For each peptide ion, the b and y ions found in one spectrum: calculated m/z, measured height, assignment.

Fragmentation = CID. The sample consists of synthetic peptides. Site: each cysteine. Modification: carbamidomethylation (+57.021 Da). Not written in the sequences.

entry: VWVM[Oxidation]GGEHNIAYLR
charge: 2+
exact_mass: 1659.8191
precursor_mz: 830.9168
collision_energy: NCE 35
mz: [286.155, 288.203, 385.223, 451.266, 522.303, 532.259, 565.291, 635.388, 638.809, 688.343, 749.430, 775.344, 781.383, 886.489, 912.403, 1015.532, 1026.446, 1072.553, 1129.575, 1139.530, 1210.567, 1276.610, 1373.631, 1375.679, 1486.715]
intensity: [0.16, 0.04, 0.08, 0.16, 0.36, 0.08, 0.08, 0.12, 0.52, 1.00, 0.36, 0.08, 0.28, 0.32, 0.12, 0.08, 0.08, 0.16, 0.48, 0.20, 0.12, 0.24, 0.08, 0.12, 0.12]
annotation: ["b2", "y2", "b3", "y3", "y4", "b4", "y10(2+)", "y5", "y11(2+)", "y12(2+)", "y6", "b7", "y13(2+)", "y7", "b8", "y8", "b9", "y9", "y10", "b10", "b11", "y11", "b12", "y12", "b13"]

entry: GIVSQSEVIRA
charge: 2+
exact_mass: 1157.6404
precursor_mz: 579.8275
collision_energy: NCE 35
mz: [171.113, 246.156, 270.181, 357.213, 359.240, 401.725, 445.241, 458.309, 485.272, 494.775, 535.304, 551.317, 572.304, 587.351, 674.383, 701.346, 800.415, 802.442, 889.474, 913.499, 988.542]
intensity: [0.02, 0.36, 0.13, 0.06, 0.20, 0.03, 0.05, 0.19, 0.22, 0.47, 1.00, 0.12, 0.05, 0.10, 0.32, 0.10, 0.18, 0.12, 0.40, 0.49, 0.10]
annotation: ["b2", "y2", "b3", "b4", "y3", "y7(2+)", "y8(2+)", "y4", "b5", "y9(2+)", "b10(2+)", "y10(2+)", "b6", "y5", "y6", "b7", "b8", "y7", "y8", "b9", "y9"]

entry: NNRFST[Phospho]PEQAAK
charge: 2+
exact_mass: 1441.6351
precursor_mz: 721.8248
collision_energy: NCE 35
mz: [218.150, 289.187, 385.194, 400.658, 417.246, 513.706, 529.731, 532.263, 546.288, 577.735, 607.782, 613.253, 619.295, 643.341, 648.772, 664.803, 800.309, 824.355, 911.387, 1026.404, 1058.455, 1154.463, 1225.500, 1296.537]
intensity: [0.02, 0.05, 0.06, 0.07, 0.08, 0.01, 0.02, 0.07, 0.03, 0.03, 0.05, 0.25, 0.08, 1.00, 0.05, 0.15, 0.05, 0.02, 0.03, 0.08, 0.03, 0.06, 0.04, 0.08]
annotation: ["y2", "y3", "b3", "b6(2+)", "y4", "b8(2+)", "y9(2+)", "b4", "y5", "b9(2+)", "y10(2+)", "b10(2+)", "b5", "y6", "b11(2+)", "y11(2+)", "b6", "y7", "y8", "b8", "y9", "b9", "b10", "b11"]

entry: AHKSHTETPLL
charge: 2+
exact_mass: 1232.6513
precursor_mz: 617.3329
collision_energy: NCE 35
mz: [209.103, 245.186, 337.198, 342.239, 424.230, 443.286, 446.717, 495.244, 551.786, 561.289, 572.329, 581.814, 662.337, 673.377, 791.379, 892.427, 897.468, 1025.563]
intensity: [0.17, 0.05, 0.04, 0.32, 0.03, 0.15, 0.02, 0.08, 1.00, 0.11, 0.05, 0.14, 0.03, 0.06, 0.12, 0.38, 0.11, 0.13]
annotation: ["b2", "y2", "b3", "y3", "b4", "y4", "b8(2+)", "b9(2+)", "b10(2+)", "b5", "y5", "y10(2+)", "b6", "y6", "b7", "b8", "y8", "y9"]

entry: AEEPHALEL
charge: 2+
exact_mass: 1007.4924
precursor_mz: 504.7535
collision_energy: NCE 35
mz: [201.087, 261.145, 330.130, 374.229, 404.714, 427.182, 439.206, 445.266, 469.235, 564.241, 582.325, 635.278, 679.377, 748.362, 808.420, 877.405, 937.463]
intensity: [0.61, 0.10, 0.21, 0.07, 0.09, 0.02, 0.71, 0.05, 0.09, 0.08, 0.07, 0.08, 0.66, 0.53, 1.00, 0.80, 0.01]
annotation: ["b2", "y2", "b3", "y3", "y7(2+)", "b4", "b8(2+)", "y4", "y8(2+)", "b5", "y5", "b6", "y6", "b7", "y7", "b8", "y8"]

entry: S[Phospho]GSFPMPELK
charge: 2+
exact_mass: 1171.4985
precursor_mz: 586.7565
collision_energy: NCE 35
mz: [225.027, 260.197, 309.170, 312.059, 357.696, 389.239, 431.231, 459.128, 474.747, 486.292, 503.257, 556.180, 617.333, 687.221, 714.385, 784.274, 861.454, 913.316, 948.486, 1026.400]
intensity: [0.02, 0.08, 0.02, 0.03, 0.08, 0.18, 0.06, 0.04, 0.03, 0.68, 0.03, 0.08, 0.10, 0.22, 1.00, 0.05, 0.08, 0.10, 0.01, 0.05]
annotation: ["b2", "y2", "y5(2+)", "b3", "y6(2+)", "y3", "y7(2+)", "b4", "y8(2+)", "y4", "y9(2+)", "b5", "y5", "b6", "y6", "b7", "y7", "b8", "y8", "b9"]

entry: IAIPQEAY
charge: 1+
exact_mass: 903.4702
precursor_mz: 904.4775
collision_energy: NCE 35
mz: [523.324, 607.272, 652.366, 720.356, 723.404, 791.393]
intensity: [0.01, 1.00, 0.09, 0.10, 0.24, 0.01]
annotation: ["b5", "y5", "b6", "y6", "b7", "y7"]

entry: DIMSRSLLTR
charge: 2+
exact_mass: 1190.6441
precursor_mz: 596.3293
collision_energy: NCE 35
mz: [175.119, 229.118, 276.167, 389.251, 416.754, 482.274, 502.335, 538.816, 589.367, 603.292, 803.408, 916.492, 1017.540]
intensity: [0.02, 0.02, 0.01, 0.02, 0.02, 0.04, 0.02, 1.00, 0.06, 0.01, 0.03, 0.08, 0.06]
annotation: ["y1", "b2", "y2", "y3", "y7(2+)", "y8(2+)", "y4", "y9(2+)", "y5", "b5", "b7", "b8", "b9"]

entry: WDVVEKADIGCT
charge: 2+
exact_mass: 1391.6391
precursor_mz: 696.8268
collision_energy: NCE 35
mz: [280.096, 302.114, 337.118, 379.198, 401.182, 447.205, 450.202, 472.230, 496.740, 500.250, 528.772, 546.274, 557.282, 565.229, 603.787, 629.293, 636.266, 637.298, 757.388, 764.361, 828.425, 893.403, 943.452, 992.472, 1056.536, 1091.540, 1113.557, 1206.567, 1273.588]
intensity: [0.04, 0.20, 0.11, 0.01, 0.23, 0.02, 0.10, 0.06, 0.02, 0.14, 0.03, 0.04, 0.05, 0.09, 0.05, 0.24, 0.11, 1.00, 0.07, 0.16, 0.09, 0.34, 0.19, 0.32, 0.63, 0.21, 0.10, 0.02, 0.03]
annotation: ["y2", "b2", "y3", "b6(2+)", "b3", "y8(2+)", "y4", "b8(2+)", "y9(2+)", "b4", "b9(2+)", "y10(2+)", "b10(2+)", "y5", "y11(2+)", "b5", "y6", "b11(2+)", "b6", "y7", "b7", "y8", "b8", "y9", "b9", "y10", "b10", "y11", "b11"]

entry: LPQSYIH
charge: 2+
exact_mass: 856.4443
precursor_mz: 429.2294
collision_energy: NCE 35
mz: [156.077, 211.144, 269.161, 324.161, 372.687, 519.256, 589.298, 647.315, 702.382, 744.367]
intensity: [0.06, 0.05, 0.02, 0.05, 1.00, 0.07, 0.02, 0.12, 0.05, 0.06]
annotation: ["y1", "b2", "y2", "y5(2+)", "y6(2+)", "y4", "b5", "y5", "b6", "y6"]

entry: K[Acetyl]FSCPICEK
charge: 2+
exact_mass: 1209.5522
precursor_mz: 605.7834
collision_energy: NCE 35
mz: [276.155, 318.181, 405.213, 436.186, 549.270, 565.244, 646.323, 775.381, 806.354, 893.386, 935.411, 1040.454, 1064.454]
intensity: [0.03, 0.28, 0.13, 0.14, 0.01, 0.09, 0.35, 0.06, 0.20, 1.00, 0.04, 0.06, 0.05]
annotation: ["y2", "b2", "b3", "y3", "y4", "b4", "y5", "b6", "y6", "y7", "b7", "y8", "b8"]

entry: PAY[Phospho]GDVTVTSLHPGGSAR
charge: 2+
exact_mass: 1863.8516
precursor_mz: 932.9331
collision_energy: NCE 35
mz: [333.188, 390.210, 412.127, 441.233, 447.231, 469.148, 544.284, 584.175, 641.349, 681.343, 683.244, 766.843, 784.291, 794.427, 848.888, 881.459, 883.360, 884.407, 982.506, 984.407, 1081.575, 1182.623, 1184.523, 1281.691, 1321.582, 1396.718, 1418.635, 1453.739, 1475.657, 1532.678, 1690.747]
intensity: [0.01, 0.02, 0.10, 0.01, 0.03, 0.05, 0.67, 0.21, 0.02, 0.33, 0.10, 0.04, 0.03, 0.08, 0.13, 0.20, 0.05, 1.00, 0.40, 0.04, 0.14, 0.25, 0.04, 0.17, 0.45, 0.02, 0.01, 0.03, 0.01, 0.02, 0.02]
annotation: ["y3", "y4", "b3", "y9(2+)", "y5", "b4", "y6", "b5", "y13(2+)", "y7", "b6", "b15(2+)", "b7", "y8", "y16(2+)", "y9", "b8", "y17(2+)", "y10", "b9", "y11", "y12", "b11", "y13", "b12", "y14", "b13", "y15", "b14", "b15", "b17"]

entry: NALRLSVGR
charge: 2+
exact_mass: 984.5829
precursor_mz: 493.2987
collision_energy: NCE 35
mz: [175.119, 186.087, 209.624, 228.140, 232.140, 299.171, 331.209, 344.217, 377.732, 400.759, 406.243, 418.241, 436.277, 455.272, 531.325, 568.357, 655.389, 687.426, 754.457, 800.510, 811.478]
intensity: [0.28, 0.17, 0.01, 0.02, 0.13, 0.21, 0.15, 0.10, 0.02, 0.46, 0.04, 0.55, 0.12, 0.38, 1.00, 0.08, 0.19, 0.04, 0.37, 0.18, 0.66]
annotation: ["y1", "b2", "y4(2+)", "b4(2+)", "y2", "b3", "y3", "y6(2+)", "b7(2+)", "y7(2+)", "b8(2+)", "y4", "y8(2+)", "b4", "y5", "b5", "b6", "y6", "b7", "y7", "b8"]

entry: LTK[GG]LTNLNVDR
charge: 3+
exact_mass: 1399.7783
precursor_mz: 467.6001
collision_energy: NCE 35
mz: [175.119, 215.139, 229.142, 252.132, 290.146, 308.674, 336.208, 365.696, 389.214, 393.229, 416.220, 449.771, 457.277, 472.762, 503.257, 506.793, 556.327, 570.361, 593.831, 616.341, 644.354, 671.409, 730.384, 785.452, 898.536]
intensity: [0.09, 0.16, 0.03, 0.07, 0.19, 0.12, 0.03, 0.10, 0.54, 0.11, 0.21, 0.48, 0.23, 0.02, 1.00, 0.18, 0.11, 0.11, 0.67, 0.31, 0.31, 0.11, 0.05, 0.14, 0.02]
annotation: ["y1", "b2", "b3(2+)", "y4(2+)", "y2", "y5(2+)", "b5(2+)", "y6(2+)", "y3", "b6(2+)", "y7(2+)", "b7(2+)", "b3", "y8(2+)", "y4", "b8(2+)", "b9(2+)", "b4", "y9(2+)", "y5", "y10(2+)", "b5", "y6", "b6", "b7"]